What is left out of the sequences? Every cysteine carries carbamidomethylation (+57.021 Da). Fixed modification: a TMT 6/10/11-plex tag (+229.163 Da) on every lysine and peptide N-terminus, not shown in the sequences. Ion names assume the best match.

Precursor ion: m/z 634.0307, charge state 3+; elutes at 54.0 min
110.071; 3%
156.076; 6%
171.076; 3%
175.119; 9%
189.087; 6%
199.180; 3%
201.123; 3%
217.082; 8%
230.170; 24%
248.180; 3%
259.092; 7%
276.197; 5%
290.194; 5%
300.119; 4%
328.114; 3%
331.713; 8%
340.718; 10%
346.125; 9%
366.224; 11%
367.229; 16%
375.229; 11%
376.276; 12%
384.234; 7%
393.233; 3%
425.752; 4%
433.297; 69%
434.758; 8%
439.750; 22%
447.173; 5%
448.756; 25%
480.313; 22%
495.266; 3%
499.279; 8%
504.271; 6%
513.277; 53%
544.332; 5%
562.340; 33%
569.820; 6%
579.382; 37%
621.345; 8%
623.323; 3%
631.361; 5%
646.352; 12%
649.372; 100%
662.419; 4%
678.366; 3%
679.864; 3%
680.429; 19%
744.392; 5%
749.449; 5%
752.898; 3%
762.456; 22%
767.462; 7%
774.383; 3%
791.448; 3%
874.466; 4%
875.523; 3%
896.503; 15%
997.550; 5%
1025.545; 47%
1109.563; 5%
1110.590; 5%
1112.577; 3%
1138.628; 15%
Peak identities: {"376.276": "y1 +K", "433.297": "y2 +G", "562.340": "y3 +E", "649.372": "y4 +S", "762.456": "y5 +I", "367.229": "b1 +H", "480.313": "b2 +L", "579.382": "b3 +V", "290.194": "b3(2+)", "680.429": "b4 +T", "340.718": "b4(2+)", "767.462": "b5 +S", "384.234": "b5(2+)", "896.503": "b6 +E", "448.756": "b6(2+)", "1025.545": "b7 +E", "513.277": "b7(2+)", "1138.628": "b8 +L", "569.820": "b8(2+)", "544.332": "y3-H2O", "631.361": "y4-H2O", "662.419": "b4-H2O", "331.713": "b4-H2O(2+)", "749.449": "b5-H2O", "375.229": "b5-H2O(2+)", "439.750": "b6-H2O(2+)", "504.271": "b7-H2O(2+)", "997.550": "a7", "171.076": "internal TS-H2O", "189.087": "internal TS", "201.123": "internal VT", "217.082": "internal SE", "259.092": "internal EE", "328.114": "internal SEE-H2O", "346.125": "internal SEE", "447.173": "internal TSEE", "110.071": "imm. H", "230.170": "tag ion"}
Rank 1: HLVTSEELISEGK, 0.99
Share of listed intensity explained: 84% | Bond coverage: 12 of 12 | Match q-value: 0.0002 | From protein: ADP-sugar pyrophosphatase (Nudt5, Q9JKX6) | Position in protein: 14-26 | Species: Mus musculus | Measured neutral mass: 1899.070 Da | Order not shown by the fragments: none
Likely also present: YLDGLTAER/2 at m/z 633.85, with y1 175.119, b3 621.345, y6 646.352, b4 678.366, b5 791.448, y8 874.466

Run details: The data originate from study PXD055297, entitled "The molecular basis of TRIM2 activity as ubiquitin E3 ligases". The study covers Homo sapiens and Mus musculus. Sample conditions: method: TMT isobaric labelling, high pH reversed-phase fractionation, nanoLC-MS/MS DDA; fraction: fraction 10. Digested with trypsin. Ions fragmented via HCD.